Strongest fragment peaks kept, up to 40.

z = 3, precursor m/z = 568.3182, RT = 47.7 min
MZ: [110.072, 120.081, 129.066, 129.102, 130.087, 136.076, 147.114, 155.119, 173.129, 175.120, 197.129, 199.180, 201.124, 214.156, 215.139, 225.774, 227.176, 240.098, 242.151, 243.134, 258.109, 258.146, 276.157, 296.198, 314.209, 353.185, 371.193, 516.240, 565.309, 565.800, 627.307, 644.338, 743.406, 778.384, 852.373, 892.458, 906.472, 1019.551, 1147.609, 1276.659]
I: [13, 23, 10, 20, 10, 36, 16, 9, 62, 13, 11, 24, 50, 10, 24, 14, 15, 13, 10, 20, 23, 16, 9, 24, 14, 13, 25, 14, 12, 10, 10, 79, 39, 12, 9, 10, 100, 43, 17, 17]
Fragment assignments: 129.102 -> y1-H2O | 130.087 -> y1-NH3 | 136.076 -> imm(Y) | 147.114 -> y1 | 173.129 -> a2 | 197.129 -> internal-VP | 199.180 -> internal-LL-CO | 201.124 -> b2 | 214.156 -> internal-QI-CO | 215.139 -> internal-LE-CO | 227.176 -> internal-LL | 240.098 -> internal-EQ-H2O | 242.151 -> internal-QI | 243.134 -> internal-LE | 258.109 -> internal-EQ | 258.146 -> y2-H2O | 276.157 -> y2 | 296.198 -> b3-H2O | 314.209 -> b3 | 353.185 -> internal-LEQ-H2O | 371.193 -> internal-LEQ | 565.309 -> y9-H2O^2 | 565.800 -> y9-NH3^2 | 627.307 -> y5-NH3 | 644.338 -> y5 | 743.406 -> y6 | 906.472 -> y7 | 1019.551 -> y8 | 1147.609 -> y9 | 1276.659 -> y10
Top candidate: LSLLEQIYVPRDEK (confident)
Modifications: none
Mass error: +1.5 ppm
Residues whose order the peaks leave open: L1-S2, P10-D12

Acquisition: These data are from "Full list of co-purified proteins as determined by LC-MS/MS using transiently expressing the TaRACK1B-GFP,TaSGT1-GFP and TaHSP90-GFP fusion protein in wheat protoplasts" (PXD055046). Sample organism: Triticum aestivum. Experimental condition: material: protoplasts; genotype: transient expression of TaSGT1-GFP; treatment: bait TaSGT1-GFP; time: 16 h after transfection; extract: immunoprecipitation eluate. Protease for the digest: trypsin. Precursors were fragmented using HCD.